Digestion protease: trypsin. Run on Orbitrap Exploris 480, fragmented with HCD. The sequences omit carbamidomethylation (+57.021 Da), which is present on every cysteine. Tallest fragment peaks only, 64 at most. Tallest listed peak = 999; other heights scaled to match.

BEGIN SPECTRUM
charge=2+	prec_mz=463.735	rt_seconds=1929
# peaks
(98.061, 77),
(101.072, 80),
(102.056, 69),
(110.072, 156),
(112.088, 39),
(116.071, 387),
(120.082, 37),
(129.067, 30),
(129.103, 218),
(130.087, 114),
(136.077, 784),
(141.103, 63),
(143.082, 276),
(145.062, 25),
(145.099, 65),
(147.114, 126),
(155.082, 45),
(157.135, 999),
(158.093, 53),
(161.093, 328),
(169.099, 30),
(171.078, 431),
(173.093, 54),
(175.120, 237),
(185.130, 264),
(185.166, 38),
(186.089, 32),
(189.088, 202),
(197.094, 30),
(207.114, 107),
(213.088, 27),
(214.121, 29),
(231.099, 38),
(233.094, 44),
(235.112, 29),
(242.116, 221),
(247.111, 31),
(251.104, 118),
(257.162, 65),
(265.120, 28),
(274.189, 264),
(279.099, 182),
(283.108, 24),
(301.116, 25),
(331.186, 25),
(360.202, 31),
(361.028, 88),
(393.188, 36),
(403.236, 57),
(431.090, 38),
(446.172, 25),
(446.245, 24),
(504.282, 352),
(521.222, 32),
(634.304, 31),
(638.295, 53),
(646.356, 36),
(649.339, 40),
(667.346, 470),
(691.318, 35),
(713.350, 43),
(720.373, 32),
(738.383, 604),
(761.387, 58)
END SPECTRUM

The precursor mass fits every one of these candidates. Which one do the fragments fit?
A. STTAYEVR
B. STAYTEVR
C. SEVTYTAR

The answer is B, STAYTEVR.

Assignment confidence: secure, 99%
Interpreted peaks:
175.120 y_1
274.189 y_2
403.236 y_3
504.282 y_4
667.346 y_5
738.383 y_6
189.088 b_2
158.093 y_1-17
257.162 y_2-17
649.339 y_5-18
720.373 y_6-18
171.078 b_2-18
242.116 b_3-18
161.093 a_2
145.099 internal TA-28
155.082 internal TA-18
173.093 internal TA
213.088 internal TE-18
231.099 internal TE
247.111 internal YT-18
265.120 internal YT
102.056 imm(E)
112.088 imm(R-17)
136.077 imm(Y)